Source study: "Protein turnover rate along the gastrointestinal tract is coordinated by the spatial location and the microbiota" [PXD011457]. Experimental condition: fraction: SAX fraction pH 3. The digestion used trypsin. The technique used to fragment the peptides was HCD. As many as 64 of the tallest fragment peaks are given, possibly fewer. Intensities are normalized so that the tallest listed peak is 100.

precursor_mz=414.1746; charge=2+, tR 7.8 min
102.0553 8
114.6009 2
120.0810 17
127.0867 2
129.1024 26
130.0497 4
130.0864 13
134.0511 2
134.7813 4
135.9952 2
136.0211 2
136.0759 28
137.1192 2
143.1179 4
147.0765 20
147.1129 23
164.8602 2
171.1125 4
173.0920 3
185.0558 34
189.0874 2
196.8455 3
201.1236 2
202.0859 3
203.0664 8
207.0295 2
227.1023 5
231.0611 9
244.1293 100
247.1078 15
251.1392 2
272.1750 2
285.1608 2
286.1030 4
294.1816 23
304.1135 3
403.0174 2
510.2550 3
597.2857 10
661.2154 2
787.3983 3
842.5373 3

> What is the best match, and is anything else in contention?
DDSTDFK
Estimated confidence: 0.95

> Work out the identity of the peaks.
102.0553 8 n/a
114.6009 2 n/a
120.0810 17 immonium F
127.0867 2 n/a
129.1024 26 y1-18
130.0497 4 n/a
130.0864 13 y1-17
134.0511 2 n/a
134.7813 4 n/a
135.9952 2 n/a
136.0211 2 n/a
136.0759 28 n/a
137.1192 2 n/a
143.1179 4 n/a
147.0765 20 n/a
147.1129 23 y1
164.8602 2 n/a
171.1125 4 n/a
173.0920 3 n/a
185.0558 34 n/a
189.0874 2 n/a
196.8455 3 n/a
201.1236 2 n/a
202.0859 3 n/a
203.0664 8 a2
207.0295 2 n/a
227.1023 5 n/a
231.0611 9 b2
244.1293 100 n/a
247.1078 15 n/a
251.1392 2 n/a
272.1750 2 n/a
285.1608 2 n/a
286.1030 4 internal DST-18
294.1816 23 y2
304.1135 3 internal DST
403.0174 2 n/a
510.2550 3 y4
597.2857 10 y5
661.2154 2 n/a
787.3983 3 n/a
842.5373 3 n/a

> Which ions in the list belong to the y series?
y1, y2, y4 and y5.

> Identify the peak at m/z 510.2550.
At m/z 510.2550 the ion is y4, which denotes the last 4 residues (TDFK), charge 1+.